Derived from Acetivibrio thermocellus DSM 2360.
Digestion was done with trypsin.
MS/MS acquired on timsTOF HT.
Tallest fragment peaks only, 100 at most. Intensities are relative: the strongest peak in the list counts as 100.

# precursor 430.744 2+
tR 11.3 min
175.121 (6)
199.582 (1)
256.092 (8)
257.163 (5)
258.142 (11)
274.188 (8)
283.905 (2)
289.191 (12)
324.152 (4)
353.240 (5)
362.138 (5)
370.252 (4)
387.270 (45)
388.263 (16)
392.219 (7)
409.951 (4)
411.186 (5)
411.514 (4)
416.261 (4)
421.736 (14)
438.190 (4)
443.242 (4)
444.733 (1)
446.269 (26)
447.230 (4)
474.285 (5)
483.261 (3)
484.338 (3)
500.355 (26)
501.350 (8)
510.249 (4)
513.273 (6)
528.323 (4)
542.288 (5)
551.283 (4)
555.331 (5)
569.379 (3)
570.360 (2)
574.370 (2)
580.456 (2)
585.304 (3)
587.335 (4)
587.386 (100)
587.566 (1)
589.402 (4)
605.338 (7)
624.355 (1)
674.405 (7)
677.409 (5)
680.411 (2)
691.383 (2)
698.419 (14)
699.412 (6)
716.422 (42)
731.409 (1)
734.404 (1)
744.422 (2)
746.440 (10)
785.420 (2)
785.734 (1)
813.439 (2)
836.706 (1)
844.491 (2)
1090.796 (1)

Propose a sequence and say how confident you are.
GSESLLVR (99%)

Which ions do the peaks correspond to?
175.121 → y1
256.092 → b3-18
257.163 → y2-17
274.188 → y2
387.270 → y3
421.736 → p-18(2+)
500.355 → y4
569.379 → y5-18
570.360 → y5-17
587.386 → y5
698.419 → y6-18
699.412 → y6-17
716.422 → y6

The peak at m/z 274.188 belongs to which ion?
m/z 274.188 is due to y2, that is, the last 2 residues (VR), charge 1+.